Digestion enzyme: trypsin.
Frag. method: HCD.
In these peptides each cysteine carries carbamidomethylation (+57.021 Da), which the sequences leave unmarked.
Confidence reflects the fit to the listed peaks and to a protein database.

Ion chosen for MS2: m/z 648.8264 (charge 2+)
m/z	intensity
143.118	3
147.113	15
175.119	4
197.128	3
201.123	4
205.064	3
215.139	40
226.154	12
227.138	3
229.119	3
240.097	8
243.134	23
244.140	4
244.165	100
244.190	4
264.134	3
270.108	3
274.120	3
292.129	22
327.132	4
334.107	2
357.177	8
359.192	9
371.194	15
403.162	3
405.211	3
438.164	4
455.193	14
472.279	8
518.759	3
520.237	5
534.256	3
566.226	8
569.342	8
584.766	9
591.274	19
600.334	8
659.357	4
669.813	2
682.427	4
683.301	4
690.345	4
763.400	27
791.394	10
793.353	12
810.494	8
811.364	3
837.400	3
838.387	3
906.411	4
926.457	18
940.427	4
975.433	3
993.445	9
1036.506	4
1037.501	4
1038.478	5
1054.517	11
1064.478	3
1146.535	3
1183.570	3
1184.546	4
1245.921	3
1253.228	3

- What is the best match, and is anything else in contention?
  LEQYYQIDPK
Match confidence: 99%
Alternative assignments: none in contention

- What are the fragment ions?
  147.113 [y1], 201.123 [internal ID-CO], 215.139 [a2], 226.154 [y2-H2O], 227.138 [y2-NH3], 229.119 [internal ID], 243.134 [b2], 244.165 [y2], 264.134 [internal QY-CO], 292.129 [internal QY], 327.132 [internal YY], 357.177 [internal QID], 359.192 [y3], 371.194 [b3], 455.193 [internal QYY], 472.279 [y4], 518.759 [y8-H2O^2], 520.237 [internal YQID], 534.256 [b4], 600.334 [y5], 763.400 [y6], 926.457 [y7], 1036.506 [y8-H2O], 1037.501 [y8-NH3], 1054.517 [y8], 1183.570 [y9]
Probably mixed in: LRELGIQAASDTVGETER/3 at m/z 649.00, with 175.119 [y1], 405.211 [y3], 569.342 [b5], 591.274 [y5], 682.427 [b6], 690.345 [y6], 791.394 [y7], 906.411 [y8], 993.445 [y9], 1064.478 [y10]